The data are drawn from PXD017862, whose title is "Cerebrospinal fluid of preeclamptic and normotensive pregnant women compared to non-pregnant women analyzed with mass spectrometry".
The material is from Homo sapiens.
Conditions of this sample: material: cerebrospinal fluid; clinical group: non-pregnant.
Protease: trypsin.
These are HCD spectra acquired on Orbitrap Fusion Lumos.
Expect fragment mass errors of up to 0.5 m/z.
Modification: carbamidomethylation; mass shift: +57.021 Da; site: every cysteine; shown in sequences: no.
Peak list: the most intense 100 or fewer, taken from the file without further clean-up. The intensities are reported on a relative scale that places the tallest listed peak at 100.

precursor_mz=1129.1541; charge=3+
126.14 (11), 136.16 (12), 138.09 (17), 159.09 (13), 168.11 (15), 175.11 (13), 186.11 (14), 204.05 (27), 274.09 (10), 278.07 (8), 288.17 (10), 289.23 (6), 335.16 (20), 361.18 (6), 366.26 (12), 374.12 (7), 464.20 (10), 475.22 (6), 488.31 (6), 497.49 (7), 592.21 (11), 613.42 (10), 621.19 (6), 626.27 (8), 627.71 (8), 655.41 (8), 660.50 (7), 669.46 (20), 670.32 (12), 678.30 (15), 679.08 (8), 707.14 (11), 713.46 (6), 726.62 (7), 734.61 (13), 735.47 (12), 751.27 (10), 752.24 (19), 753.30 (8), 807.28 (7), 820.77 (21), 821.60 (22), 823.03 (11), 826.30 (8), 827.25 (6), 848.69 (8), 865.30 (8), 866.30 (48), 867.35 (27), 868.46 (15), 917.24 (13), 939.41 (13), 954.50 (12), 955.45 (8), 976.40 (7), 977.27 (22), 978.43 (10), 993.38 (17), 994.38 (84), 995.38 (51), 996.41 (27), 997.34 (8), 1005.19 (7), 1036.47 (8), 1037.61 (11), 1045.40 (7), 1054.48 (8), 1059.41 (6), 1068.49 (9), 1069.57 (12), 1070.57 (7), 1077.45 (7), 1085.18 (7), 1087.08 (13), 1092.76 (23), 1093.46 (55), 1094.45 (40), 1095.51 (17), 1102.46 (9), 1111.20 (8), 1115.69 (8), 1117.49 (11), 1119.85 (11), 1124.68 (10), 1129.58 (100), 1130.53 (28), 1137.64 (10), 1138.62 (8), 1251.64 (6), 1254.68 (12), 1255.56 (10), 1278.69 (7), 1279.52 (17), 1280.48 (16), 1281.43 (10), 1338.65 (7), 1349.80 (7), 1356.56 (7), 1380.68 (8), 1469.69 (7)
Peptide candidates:
- LSSQCLHQN(deam)GETLYNSGDTWVQNCQQ(deam)CR [0.45]
- LSSQCLHQNGETLYNSGDTWVQNCQQ(deam)CR at M+1 [0.25]
- LSSQCLHQ(deam)NGETLYNSGDTWVQNCQQ(deam)CR [0.05]
Precursor neutral mass: 3384.440 Da
Labelled peaks for the first candidate: 175.11 y1+, 335.16 y2+, 168.11 y2++, 464.20 y3+, 592.21 y4+, 752.24 y5+, 866.30 y6+, 994.38 y7+, 1093.46 y8+, 1279.52 y9+, 1380.68 y10+, 288.17 b3+, 826.30 b7+, 954.50 b8+, 1069.57 b9+, 1356.56 b12+, 1469.69 b13+, 976.40 y7-H2O+, 1251.64 b22-H2O++, 136.16 imm. Y, 159.09 imm. W, 753.30 y5+ 13C, 867.35 y6+ 13C, 955.45 b8+ 13C, 995.38 y7+ 13C, 1070.57 b9+ 13C, 1094.45 y8+ 13C